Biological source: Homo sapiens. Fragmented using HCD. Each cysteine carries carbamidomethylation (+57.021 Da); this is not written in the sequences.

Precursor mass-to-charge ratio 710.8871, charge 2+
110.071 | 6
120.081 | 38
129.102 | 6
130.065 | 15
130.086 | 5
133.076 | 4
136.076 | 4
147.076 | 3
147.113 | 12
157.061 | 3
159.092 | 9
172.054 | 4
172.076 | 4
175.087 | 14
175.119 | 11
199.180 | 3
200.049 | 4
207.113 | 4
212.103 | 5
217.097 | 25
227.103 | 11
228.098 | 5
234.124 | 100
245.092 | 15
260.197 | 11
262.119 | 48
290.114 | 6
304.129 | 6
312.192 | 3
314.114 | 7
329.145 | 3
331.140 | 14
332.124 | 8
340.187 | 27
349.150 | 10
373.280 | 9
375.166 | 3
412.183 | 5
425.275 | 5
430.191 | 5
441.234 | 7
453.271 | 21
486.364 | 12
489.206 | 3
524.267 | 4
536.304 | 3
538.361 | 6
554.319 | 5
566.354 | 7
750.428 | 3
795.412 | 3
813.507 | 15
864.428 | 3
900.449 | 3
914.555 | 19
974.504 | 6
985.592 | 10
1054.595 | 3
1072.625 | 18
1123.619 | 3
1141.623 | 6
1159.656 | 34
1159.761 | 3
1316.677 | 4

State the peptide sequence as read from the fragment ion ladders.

Precursor m/z = 710.8871, charge = 2+, neutral mass = 1419.760 Da.

y-ion ladder, read starting at the C-terminus, from H2O plus a proton (19.018):
y1 147.113: +128.095 = K
y2 260.197: +113.084 = L/I
y3 373.280: +113.083 = L/I
y4 486.364: +113.084 = L/I
y ion 813.507: +327.143 = an unresolved gap
y ion 914.555: +101.048 = T
y ion 985.592: +71.037 = A
y ion 1072.625: +87.033 = S
y ion 1159.656: +87.031 = S
Step from the last y ion to MH+: 261.11 = a gap (could be F + N, in either order)

b ions: N-terminus first, starting mass one proton (1.007):
b2 262.119: +261.112 = a gap (could be F + N, in either order)
b3 349.150: +87.031 = S

What the steps support is {261.112}SSAT{327.143}LLLK; they leave the rest open. I and L are not distinguished.

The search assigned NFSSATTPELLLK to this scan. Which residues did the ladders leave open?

NF weighs 261.111, for the gap of 261.112.
TPE weighs 327.143, for the gap of 327.143.
Its calculated mass is 1419.761 Da, and the precursor gives 1419.760.

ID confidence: 99%
Annotated peaks: a2 = 234.124 | b2 = 262.119 | F immonium = 120.081 | y11 = 1159.656 | int PEL = 340.187 | int PELL = 453.271 | y8 = 914.555 | y10 = 1072.625 | b2-NH3 = 245.092 | y7 = 813.507 | b3-H2O = 331.140 | y1 = 147.113 | y4 = 486.364 | y2 = 260.197 | int PE = 227.103 | y9 = 985.592 | b3 = 349.150 | y3 = 373.280 | b3-NH3 = 332.124 | int PELLL = 566.354 | int TPEL = 441.234 | y1-H2O = 129.102 | y1-NH3 = 130.086 | b5-H2O = 489.206